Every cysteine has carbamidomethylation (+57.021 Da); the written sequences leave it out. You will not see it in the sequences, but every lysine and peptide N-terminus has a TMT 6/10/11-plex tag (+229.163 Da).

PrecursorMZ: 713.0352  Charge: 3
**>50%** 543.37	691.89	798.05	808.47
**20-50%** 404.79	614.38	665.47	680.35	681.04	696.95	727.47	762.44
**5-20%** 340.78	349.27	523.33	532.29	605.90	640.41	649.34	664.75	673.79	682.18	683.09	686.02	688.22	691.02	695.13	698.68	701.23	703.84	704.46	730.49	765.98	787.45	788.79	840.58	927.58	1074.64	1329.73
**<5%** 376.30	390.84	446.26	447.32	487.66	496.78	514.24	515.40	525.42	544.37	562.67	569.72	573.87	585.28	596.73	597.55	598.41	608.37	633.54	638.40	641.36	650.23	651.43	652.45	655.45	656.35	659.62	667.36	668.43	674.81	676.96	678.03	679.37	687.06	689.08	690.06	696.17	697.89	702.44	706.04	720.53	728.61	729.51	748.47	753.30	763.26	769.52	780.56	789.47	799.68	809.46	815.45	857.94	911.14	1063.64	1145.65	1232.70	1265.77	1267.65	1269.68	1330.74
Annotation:
m/z 349.27: y3
m/z 404.79: b5 2+
m/z 446.26: y4
m/z 543.37: y5 or b3
m/z 605.90: b9 2+
m/z 614.38: y6
m/z 640.41: b10-H2O 2+
m/z 649.34: b10 2+
m/z 665.47: y13 2+
m/z 680.35: b4
m/z 696.95: b11-H2O 2+
m/z 727.47: y7
m/z 728.61: y7 M+1
m/z 729.51: y14 2+
m/z 762.44: b12 2+
m/z 798.05: y15 2+ or b13 2+
m/z 808.47: b5
m/z 809.46: b5 M+1
m/z 840.58: y8
m/z 911.14: y17 2+
m/z 927.58: y9
m/z 1063.64: b8
m/z 1074.64: y10
m/z 1145.65: y11
m/z 1232.70: y12
m/z 1329.73: y13
m/z 1330.74: y13 M+1
Hits:
1. SPEHQPSAM(+15.99)SLLAPPSSR (confidence 99%)
Modifications: oxidation on M9; Elemental formula: C88[13C]4H150N25[15N]O30S; Theoretical neutral mass: 2136.0836 Da; Share of listed intensity explained: 60%; Protein: Citron Rho-interacting kinase (CIT, O14578); Order not shown by the fragments: P2-H4, A13-P14, S16-R18

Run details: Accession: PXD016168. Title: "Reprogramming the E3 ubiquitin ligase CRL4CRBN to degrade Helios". Biological source: Homo sapiens. Conditions of this sample: run type: fraction series; strain: Jurkat; material: cells; health: T-cell acute lymphoblastic leukemia cell line; time: 4 hours; tmt channels: vehicle (DMSO) x3, ALV1 1 µM, ALV2 1 µM; fraction: 17. The protease used was trypsin. The spectra come from Orbitrap Fusion Lumos, and fragmentation was by CID. The fragment scans are low resolution (about ±0.5 m/z).